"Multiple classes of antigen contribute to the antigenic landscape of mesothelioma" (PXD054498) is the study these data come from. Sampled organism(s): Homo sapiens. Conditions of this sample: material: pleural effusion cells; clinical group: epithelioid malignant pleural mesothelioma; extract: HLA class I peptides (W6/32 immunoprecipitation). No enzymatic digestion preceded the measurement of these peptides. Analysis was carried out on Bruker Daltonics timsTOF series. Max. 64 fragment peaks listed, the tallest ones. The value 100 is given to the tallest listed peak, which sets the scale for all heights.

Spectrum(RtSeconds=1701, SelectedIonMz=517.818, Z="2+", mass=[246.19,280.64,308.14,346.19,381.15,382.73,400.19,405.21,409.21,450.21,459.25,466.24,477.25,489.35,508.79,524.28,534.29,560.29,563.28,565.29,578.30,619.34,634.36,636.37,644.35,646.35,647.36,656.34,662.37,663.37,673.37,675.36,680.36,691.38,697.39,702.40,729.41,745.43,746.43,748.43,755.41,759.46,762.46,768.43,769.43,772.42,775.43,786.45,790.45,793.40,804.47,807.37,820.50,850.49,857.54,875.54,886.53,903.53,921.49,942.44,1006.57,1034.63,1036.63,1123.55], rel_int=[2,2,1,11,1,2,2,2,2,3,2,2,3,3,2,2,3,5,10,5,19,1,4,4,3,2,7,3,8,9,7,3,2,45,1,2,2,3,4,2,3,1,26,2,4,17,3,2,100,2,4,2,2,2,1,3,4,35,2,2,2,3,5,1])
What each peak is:
  280.64 b5-H2O^2
  346.19 b6^2
  450.21 internal PNHT
  459.25 b4-H2O
  466.24 internal NHTL
  477.25 b4
  560.29 b5-H2O
  563.28 internal PNHTL
  578.30 b5
  673.37 b6-H2O
  691.38 b6
  762.46 a7
  790.45 b7
  875.54 a8
  903.53 b8
  1034.63 prec
Interpretation: KPNHTLVLL (95%)
Modifications: none; Formula: C48H83N13O12; Calculated monoisotopic mass: 1033.6284 Da; Share of listed intensity explained: 65%; Backbone bonds with an ion: 5 of 8; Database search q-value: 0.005